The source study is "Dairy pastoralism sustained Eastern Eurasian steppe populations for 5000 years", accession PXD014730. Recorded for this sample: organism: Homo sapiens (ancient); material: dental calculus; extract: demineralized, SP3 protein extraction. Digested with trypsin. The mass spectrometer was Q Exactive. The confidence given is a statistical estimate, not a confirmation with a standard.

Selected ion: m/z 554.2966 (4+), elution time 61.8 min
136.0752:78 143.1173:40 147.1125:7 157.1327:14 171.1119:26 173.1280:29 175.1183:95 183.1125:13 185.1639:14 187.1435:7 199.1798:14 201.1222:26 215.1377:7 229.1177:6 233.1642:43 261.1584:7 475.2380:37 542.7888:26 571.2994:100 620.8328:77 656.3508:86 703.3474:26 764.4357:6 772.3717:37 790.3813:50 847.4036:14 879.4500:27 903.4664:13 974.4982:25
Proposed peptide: RGFNIDSLAVGPTERPEISR [90%]
Modifications: none | Elemental formula: C95H156N30O31 | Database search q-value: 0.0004 | Observed mass: 2213.157 Da | Residues the ladder does not order: R1-N4, I5-D6, P12-S19
Annotated peaks: 571.2994 -> y10^2 | 175.1183 -> y1 | 656.3508 -> y12^2 | 620.8328 -> y11^2 | 790.3813 -> b7 | 143.1173 -> int(AV-CO) | 475.2380 -> b4 | 772.3717 -> b7-H2O | 173.1280 -> int(SL-CO) | 542.7888 -> y9^2 | 171.1119 -> int(AV) | 703.3474 -> b6 | 201.1222 -> int(SL) | 974.4982 -> b9 | 183.1125 -> int(SL-H2O) | 903.4664 -> b8 | 229.1177 -> b4-H2O^2